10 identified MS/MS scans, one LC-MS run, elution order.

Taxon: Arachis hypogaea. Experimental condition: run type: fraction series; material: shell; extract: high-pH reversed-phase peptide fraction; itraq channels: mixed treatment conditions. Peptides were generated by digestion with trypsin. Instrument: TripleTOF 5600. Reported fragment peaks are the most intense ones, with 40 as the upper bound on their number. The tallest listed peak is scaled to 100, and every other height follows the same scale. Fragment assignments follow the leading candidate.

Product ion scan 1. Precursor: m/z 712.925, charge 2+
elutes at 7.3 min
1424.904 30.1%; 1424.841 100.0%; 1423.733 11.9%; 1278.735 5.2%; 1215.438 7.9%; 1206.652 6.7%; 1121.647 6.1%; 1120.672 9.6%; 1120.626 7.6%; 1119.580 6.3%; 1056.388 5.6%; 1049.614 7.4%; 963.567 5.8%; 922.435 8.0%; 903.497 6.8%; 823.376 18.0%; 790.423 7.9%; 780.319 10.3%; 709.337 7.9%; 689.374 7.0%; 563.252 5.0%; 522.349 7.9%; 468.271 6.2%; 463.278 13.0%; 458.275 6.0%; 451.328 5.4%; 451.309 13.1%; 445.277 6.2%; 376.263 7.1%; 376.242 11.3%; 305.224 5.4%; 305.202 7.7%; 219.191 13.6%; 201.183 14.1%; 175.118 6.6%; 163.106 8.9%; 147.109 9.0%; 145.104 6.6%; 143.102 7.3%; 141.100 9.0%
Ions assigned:
  376.242 b1
  445.277 b2-H2O
  451.309 y1
  463.278 b2
  522.349 y2
  689.374 b4
  790.423 b5
  903.497 b6
  1049.614 y7
  1424.841 precursor
Proposed sequence: [iTRAQ8plex]-ASPETIAK[iTRAQ8plex], 90%
PTMs: an iTRAQ 8-plex tag on the N-terminus and an iTRAQ 8-plex tag on K8 | Intensity explained: 41% | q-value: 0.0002 | Order not shown by the fragments: P3-E4

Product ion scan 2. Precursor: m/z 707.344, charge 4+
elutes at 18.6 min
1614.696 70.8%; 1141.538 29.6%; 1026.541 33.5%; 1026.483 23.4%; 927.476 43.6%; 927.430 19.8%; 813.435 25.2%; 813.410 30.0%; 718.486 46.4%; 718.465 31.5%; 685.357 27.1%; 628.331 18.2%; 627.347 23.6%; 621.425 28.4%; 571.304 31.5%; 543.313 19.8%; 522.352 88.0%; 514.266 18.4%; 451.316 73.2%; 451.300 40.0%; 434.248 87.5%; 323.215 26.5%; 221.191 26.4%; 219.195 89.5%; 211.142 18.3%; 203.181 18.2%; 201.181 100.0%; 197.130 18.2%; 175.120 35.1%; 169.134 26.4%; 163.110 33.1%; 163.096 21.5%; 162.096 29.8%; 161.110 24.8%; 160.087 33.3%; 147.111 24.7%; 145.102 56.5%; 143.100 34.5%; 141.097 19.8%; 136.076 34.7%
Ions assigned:
  434.248 b1
  451.316 y1
  522.352 y2
  543.313 a2
  571.304 b2
  621.425 y3
  628.331 b3
  685.357 b4
  718.486 y4
  813.410 b5
  927.476 b6
  1026.541 b7
Proposed sequence: [iTRAQ8plex]-EHGGQNVNNEDDFFSNPVAK[iTRAQ8plex], 99%
PTMs: an iTRAQ 8-plex tag on the N-terminus and an iTRAQ 8-plex tag on K20 | Intensity explained: 36% | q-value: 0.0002 | Order not shown by the fragments: N8-N16

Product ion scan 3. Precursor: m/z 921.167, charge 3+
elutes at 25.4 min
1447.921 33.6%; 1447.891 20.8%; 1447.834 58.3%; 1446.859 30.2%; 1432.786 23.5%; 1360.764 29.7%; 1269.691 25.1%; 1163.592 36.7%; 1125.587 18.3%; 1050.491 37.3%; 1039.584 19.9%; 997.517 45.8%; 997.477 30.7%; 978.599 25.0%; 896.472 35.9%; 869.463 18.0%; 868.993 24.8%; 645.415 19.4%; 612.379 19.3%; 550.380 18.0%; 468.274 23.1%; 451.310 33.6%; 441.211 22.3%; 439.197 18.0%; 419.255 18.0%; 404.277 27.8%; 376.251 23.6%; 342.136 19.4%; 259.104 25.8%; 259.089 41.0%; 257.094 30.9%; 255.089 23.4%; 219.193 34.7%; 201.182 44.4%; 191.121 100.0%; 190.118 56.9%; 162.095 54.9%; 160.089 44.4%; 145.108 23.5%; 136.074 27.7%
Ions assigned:
  136.074 Y immonium
  404.277 b1
  451.310 y1
  550.380 y2
  978.599 y6
  1050.491 b7
  1163.592 b8
Proposed sequence: [iTRAQ8plex]-VSEEDGELYAVDATNSNIVK[iTRAQ8plex], 90%
PTMs: an iTRAQ 8-plex tag on the N-terminus and an iTRAQ 8-plex tag on K20 | Intensity explained: 16% | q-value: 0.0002 | Order not shown by the fragments: S2-E7, Y9-T14, N15-I18

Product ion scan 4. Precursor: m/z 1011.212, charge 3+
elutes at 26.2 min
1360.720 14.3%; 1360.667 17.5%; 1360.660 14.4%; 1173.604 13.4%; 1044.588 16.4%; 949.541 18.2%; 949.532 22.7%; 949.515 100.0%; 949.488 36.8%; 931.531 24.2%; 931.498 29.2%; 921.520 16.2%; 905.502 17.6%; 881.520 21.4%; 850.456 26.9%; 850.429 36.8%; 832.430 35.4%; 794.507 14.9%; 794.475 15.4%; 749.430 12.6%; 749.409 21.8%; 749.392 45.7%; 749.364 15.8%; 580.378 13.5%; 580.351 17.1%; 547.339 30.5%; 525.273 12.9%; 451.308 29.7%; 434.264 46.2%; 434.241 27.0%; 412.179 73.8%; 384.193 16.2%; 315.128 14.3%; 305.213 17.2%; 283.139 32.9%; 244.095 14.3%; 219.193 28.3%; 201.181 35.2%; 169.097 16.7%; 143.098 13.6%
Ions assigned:
  283.139 internal PAN
  305.213 intact tag
  315.128 internal ANE
  412.179 internal PANE
  547.339 b2
  580.351 y2
  749.392 b4
  794.507 y4
  832.430 b5-H2O
  850.456 b5
  881.520 y5
  921.520 a6
  931.498 b6-H2O
  949.488 y14-NH3 2+
  949.515 b6
  1044.588 y6
  1360.667 b10
Proposed sequence: [iTRAQ8plex]-EISDTVPANEIAGEQEYSTLEK[iTRAQ8plex], 90%
PTMs: an iTRAQ 8-plex tag on the N-terminus and an iTRAQ 8-plex tag on K22 | Intensity explained: 53% | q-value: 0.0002 | Order not shown by the fragments: E1-I2, S3-D4, P7-E10, I11-E16, T19-L20, E21-K22

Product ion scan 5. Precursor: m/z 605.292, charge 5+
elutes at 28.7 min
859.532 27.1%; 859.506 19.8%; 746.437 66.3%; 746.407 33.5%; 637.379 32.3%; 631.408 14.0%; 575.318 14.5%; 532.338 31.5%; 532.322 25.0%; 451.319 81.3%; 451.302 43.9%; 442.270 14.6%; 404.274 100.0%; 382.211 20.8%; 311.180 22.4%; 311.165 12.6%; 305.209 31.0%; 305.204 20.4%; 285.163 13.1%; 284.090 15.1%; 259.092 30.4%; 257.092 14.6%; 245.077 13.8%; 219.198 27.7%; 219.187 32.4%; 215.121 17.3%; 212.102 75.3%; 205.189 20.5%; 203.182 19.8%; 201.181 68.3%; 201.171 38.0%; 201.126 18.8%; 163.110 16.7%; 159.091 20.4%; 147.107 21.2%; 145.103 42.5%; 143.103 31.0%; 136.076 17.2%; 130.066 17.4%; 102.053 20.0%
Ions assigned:
  382.211 internal PNVA
  404.274 b1
  451.319 y1
  532.338 b2
  631.408 b3
  637.379 y3
  746.437 b4
  859.532 b5
Proposed sequence: [iTRAQ8plex]-VQVDIPNVALEGNEEDDDEGEK[iTRAQ8plex], 90%
PTMs: an iTRAQ 8-plex tag on the N-terminus and an iTRAQ 8-plex tag on K22 | Intensity explained: 31% | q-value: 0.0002 | Order not shown by the fragments: P6-E19, G20-E21

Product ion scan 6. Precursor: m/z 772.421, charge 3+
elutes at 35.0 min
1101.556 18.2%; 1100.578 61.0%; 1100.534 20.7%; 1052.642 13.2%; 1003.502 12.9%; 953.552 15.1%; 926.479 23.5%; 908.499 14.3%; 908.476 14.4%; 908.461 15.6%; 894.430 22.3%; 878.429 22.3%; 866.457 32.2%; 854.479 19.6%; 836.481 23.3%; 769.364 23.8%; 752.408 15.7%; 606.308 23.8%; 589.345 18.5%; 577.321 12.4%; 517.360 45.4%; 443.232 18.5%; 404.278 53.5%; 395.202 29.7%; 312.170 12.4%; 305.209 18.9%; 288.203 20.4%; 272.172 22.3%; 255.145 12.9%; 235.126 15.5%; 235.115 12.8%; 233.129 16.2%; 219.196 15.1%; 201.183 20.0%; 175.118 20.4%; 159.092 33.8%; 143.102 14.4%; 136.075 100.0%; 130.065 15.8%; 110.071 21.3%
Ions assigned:
  110.071 H immonium
  136.075 Y immonium
  175.118 y1
  255.145 y2-NH3
  272.172 y2
  305.209 intact tag
  404.278 b1
  517.360 b2
  589.345 y5
  752.408 y6
  836.481 b5-H2O
  854.479 b5
  866.457 y7
  953.552 b6
  1003.502 y8
  1052.642 b7
  1100.578 y9
Proposed sequence: [iTRAQ8plex]-VLYSSVVYPHNYGFIPR, 99%
PTMs: an iTRAQ 8-plex tag on the N-terminus | Intensity explained: 54% | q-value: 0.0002 | Order not shown by the fragments: Y3-S5, G13-I15

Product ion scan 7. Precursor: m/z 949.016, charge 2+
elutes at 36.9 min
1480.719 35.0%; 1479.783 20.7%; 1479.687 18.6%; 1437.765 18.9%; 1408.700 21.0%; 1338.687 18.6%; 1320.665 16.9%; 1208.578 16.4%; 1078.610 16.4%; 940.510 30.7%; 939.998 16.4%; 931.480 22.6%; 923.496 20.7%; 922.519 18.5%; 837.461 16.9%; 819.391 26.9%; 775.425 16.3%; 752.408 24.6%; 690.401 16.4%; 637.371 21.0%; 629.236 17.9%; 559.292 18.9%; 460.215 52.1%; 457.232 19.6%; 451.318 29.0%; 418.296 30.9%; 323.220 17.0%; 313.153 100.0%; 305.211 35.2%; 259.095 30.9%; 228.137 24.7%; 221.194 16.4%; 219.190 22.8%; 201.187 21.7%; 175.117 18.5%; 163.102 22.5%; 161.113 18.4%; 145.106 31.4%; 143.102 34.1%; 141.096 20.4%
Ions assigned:
  175.117 y1
  305.211 intact tag
  418.296 b1
  690.401 b4
  819.391 y7
  837.461 b5
  939.998 precursor-H2O 2+
  1078.610 b7
  1479.687 y13
Proposed sequence: [iTRAQ8plex]-IASNFLQLGSEEER, 90%
PTMs: an iTRAQ 8-plex tag on the N-terminus | Intensity explained: 20% | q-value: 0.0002 | Order not shown by the fragments: A2-N4, L6-Q7, L8-E13

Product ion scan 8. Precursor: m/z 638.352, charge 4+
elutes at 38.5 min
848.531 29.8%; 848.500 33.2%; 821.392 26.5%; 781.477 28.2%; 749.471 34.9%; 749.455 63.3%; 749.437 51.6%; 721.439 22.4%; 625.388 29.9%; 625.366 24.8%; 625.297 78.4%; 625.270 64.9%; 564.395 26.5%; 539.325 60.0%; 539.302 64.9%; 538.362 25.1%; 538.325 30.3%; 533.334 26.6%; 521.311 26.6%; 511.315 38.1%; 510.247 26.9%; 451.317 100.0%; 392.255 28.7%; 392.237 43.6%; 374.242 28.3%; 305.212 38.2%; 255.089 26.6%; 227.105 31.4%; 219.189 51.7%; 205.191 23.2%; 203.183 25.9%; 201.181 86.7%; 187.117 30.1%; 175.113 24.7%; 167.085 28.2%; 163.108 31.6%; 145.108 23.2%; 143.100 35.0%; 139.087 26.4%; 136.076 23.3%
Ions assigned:
  305.212 intact tag
  392.237 b1
  451.317 y1
  511.315 a2
  521.311 b2-H2O
  538.362 y2
  539.325 b2
  625.388 y3
  749.455 b4
  781.477 y5
  848.531 b5
Proposed sequence: [iTRAQ8plex]-SFPLVPPSLDDPVTGVSSK[iTRAQ8plex], 90%
PTMs: an iTRAQ 8-plex tag on the N-terminus and an iTRAQ 8-plex tag on K19 | Intensity explained: 32% | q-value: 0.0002 | Protein match: Cysteine-rich receptor-like protein kinase (Ahy_A09g042321, A0A445BFH8) | Position in protein: 30-48 | Order not shown by the fragments: P3-L4, P6-T14, G15-V16

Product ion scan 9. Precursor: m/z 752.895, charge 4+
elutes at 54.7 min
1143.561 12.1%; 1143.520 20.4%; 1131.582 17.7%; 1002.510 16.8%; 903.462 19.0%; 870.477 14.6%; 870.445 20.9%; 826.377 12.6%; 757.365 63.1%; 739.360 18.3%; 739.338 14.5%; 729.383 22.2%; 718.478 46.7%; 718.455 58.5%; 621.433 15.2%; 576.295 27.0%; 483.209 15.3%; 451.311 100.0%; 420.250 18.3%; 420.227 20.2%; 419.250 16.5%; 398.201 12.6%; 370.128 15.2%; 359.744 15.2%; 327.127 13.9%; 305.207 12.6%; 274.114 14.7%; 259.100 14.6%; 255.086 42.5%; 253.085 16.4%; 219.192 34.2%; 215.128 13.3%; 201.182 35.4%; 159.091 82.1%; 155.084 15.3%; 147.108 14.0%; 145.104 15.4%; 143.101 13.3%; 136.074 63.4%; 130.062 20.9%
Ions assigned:
  136.074 Y immonium
  155.084 internal PG
  159.091 W immonium
  359.744 y4 2+
  451.311 y1
  576.295 b3-H2O
  621.433 y3
  718.478 y4
  739.360 b4-H2O
  757.365 b4
  870.445 b5
  1143.561 b8
Proposed sequence: [iTRAQ8plex]-DSSYITDGYLENTIDWIPGIK[iTRAQ8plex], 90%
PTMs: an iTRAQ 8-plex tag on the N-terminus and an iTRAQ 8-plex tag on K21 | Intensity explained: 46% | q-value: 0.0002 | Protein match: Glycosyltransferase (Ahy_A07g036410, A0A445CG20) | Position in protein: 177-197 | Order not shown by the fragments: D1-Y4, T6-G8, Y9-I17, G19-I20

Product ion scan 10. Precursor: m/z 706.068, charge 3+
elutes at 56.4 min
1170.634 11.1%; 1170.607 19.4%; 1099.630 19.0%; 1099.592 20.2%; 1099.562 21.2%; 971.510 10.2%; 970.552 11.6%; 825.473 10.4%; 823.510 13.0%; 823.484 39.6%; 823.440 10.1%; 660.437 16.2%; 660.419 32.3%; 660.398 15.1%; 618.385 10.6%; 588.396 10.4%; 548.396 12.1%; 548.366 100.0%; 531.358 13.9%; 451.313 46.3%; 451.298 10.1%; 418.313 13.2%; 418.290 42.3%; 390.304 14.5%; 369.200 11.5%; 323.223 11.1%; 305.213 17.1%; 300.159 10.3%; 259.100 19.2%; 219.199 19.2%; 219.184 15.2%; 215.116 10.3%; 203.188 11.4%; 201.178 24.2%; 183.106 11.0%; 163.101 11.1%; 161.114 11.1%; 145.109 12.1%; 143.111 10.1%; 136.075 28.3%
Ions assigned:
  136.075 Y immonium
  305.213 intact tag
  390.304 a1
  418.290 b1
  451.313 y1
  548.366 y2
  660.419 b3
  823.484 b4
  970.552 b5
  1099.592 b6
  1170.634 b7
Proposed sequence: [iTRAQ8plex]-IIEYFEAIEGVPK[iTRAQ8plex], 99%
PTMs: an iTRAQ 8-plex tag on the N-terminus and an iTRAQ 8-plex tag on K13 | Intensity explained: 48% | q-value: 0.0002 | Order not shown by the fragments: I2-E3, I8-V11